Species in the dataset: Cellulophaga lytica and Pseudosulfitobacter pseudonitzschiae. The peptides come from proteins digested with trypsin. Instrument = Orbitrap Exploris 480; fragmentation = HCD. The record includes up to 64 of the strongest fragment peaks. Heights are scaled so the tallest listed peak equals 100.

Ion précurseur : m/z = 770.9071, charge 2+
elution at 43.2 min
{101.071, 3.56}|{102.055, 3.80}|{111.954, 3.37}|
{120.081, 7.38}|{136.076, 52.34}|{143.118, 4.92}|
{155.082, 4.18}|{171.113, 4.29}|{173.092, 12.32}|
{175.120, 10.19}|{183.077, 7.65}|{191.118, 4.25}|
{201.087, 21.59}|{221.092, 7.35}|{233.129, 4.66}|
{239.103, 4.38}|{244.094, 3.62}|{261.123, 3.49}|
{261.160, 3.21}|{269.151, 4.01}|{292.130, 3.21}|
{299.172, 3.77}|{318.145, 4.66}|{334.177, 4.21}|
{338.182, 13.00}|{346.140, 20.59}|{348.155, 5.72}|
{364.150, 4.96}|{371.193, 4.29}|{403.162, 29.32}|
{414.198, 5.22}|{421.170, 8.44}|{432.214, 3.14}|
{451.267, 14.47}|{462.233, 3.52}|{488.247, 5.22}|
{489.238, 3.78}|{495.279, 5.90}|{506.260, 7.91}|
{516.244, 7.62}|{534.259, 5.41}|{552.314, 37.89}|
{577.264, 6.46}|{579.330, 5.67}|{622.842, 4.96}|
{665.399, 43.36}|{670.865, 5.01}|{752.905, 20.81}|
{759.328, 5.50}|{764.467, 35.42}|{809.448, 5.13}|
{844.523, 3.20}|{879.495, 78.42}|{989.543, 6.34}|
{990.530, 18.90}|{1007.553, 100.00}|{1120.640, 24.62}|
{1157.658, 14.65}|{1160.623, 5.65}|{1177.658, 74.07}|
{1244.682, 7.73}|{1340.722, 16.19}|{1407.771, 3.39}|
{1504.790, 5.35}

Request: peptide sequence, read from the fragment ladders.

With a charge of 2+, the precursor at m/z 770.9071 amounts to 1539.800 Da as a neutral molecule.

y series (read from the C-terminus; start 19.018, water plus a proton):
y1 175.120: +156.102 = R
y2 338.182: +163.062 = Y
y3 451.267: +113.085 = L/I
y4 552.314: +101.047 = T
y5 665.399: +113.085 = L/I
y6 764.467: +99.068 = V
y7 879.495: +115.028 = D
y8 1007.553: +128.058 = Q
y9 1120.640: +113.087 = L/I
y10 1177.658: +57.018 = G
y11 1340.722: +163.064 = Y
MH+ minus the last y ion: 200.08 = tentatively A + E, order unknown

b ions: N-terminus first, starting mass one proton (1.007):
b2 201.087: +200.080 = tentatively A + E, or C + P, order unknown
b3 364.150: +163.063 = Y
b4 421.170: +57.020 = G
b5 534.259: +113.089 = L/I

What the steps support is [gap 200.080]YGLQDVLTLYR; they leave the rest open. Read L as L or I.

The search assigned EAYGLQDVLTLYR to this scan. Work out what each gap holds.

- EA: calculated 200.080, observed 200.080
Peptide mass: 1539.793 Da (calculated).

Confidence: 99%
Fragment matches: {"175.120": "y1", "338.182": "y2", "451.267": "y3", "552.314": "y4", "665.399": "y5", "764.467": "y6", "879.495": "y7", "1007.553": "y8", "1120.640": "y9", "1177.658": "y10", "1340.722": "y11", "670.865": "y11++", "201.087": "b2", "364.150": "b3", "421.170": "b4", "534.259": "b5", "989.543": "y8-H2O", "990.530": "y8-NH3", "495.279": "y8-H2O++", "1160.623": "y10-NH3", "183.077": "b2-H2O", "346.140": "b3-H2O", "403.162": "b4-H2O", "516.244": "b5-H2O", "759.328": "b7-H2O", "102.055": "a1", "173.092": "a2", "506.260": "a5", "143.118": "internal GL-CO", "171.113": "internal GL", "221.092": "internal YG", "244.094": "internal QD", "292.130": "internal AYG", "299.172": "internal GLQ", "334.177": "internal YGL", "414.198": "internal GLQD", "462.233": "internal YGLQ", "101.071": "imm Q", "136.076": "imm Y"}